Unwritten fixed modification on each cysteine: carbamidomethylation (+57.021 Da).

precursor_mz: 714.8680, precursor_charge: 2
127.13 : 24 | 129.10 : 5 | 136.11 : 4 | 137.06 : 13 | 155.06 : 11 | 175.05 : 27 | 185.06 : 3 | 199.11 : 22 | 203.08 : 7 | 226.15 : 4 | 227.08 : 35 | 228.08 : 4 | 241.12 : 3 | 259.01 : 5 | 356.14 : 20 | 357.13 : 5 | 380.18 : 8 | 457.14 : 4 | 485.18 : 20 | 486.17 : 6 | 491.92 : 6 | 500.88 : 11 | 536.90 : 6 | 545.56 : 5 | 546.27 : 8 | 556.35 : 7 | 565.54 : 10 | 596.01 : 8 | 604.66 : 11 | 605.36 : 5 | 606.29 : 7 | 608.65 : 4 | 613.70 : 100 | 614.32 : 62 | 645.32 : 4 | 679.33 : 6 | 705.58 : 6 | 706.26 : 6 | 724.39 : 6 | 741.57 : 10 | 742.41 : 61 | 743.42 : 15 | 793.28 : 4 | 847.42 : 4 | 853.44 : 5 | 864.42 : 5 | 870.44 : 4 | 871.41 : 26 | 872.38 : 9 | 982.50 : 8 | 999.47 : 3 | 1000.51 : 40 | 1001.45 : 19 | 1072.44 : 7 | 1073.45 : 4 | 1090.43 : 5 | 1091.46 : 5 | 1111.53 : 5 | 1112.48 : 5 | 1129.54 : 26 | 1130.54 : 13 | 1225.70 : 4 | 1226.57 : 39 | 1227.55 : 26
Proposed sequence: AMPEEEPVR(+10.01)GPAK(+8.01)
Confidence in the match: 0.99
Modified residues: a heavy SILAC label on R9 and a heavy SILAC label on K13; Organism: Homo sapiens; Stretches of unproven order: G10-P11
Assigned peaks:
y1: 155.06
y2: 226.15
y4: 380.18
y5: 546.27
y6: 645.32
y7: 742.41
y8: 871.41
y9: 1000.51
y9++: 500.88
y10: 1129.54
y10++: 565.54
y11: 1226.57
y11++: 613.70
y12++: 679.33
b2: 203.08
y1-H2O: 137.06
y7-H2O: 724.39
y8-H2O: 853.44
y9-H2O: 982.50
y10-H2O: 1111.53
b2-H2O: 185.06
a2: 175.05
y7 isotope: 743.42
y8 isotope: 872.38
y9 isotope: 1001.45
y10 isotope: 1130.54
y11 isotope: 1227.55

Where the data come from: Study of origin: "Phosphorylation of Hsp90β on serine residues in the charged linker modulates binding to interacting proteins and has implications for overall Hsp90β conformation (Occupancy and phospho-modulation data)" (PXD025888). The sample material stems from Homo sapiens. The mass spectrometer was Orbitrap Fusion. Expect fragment mass errors of up to 0.5 m/z.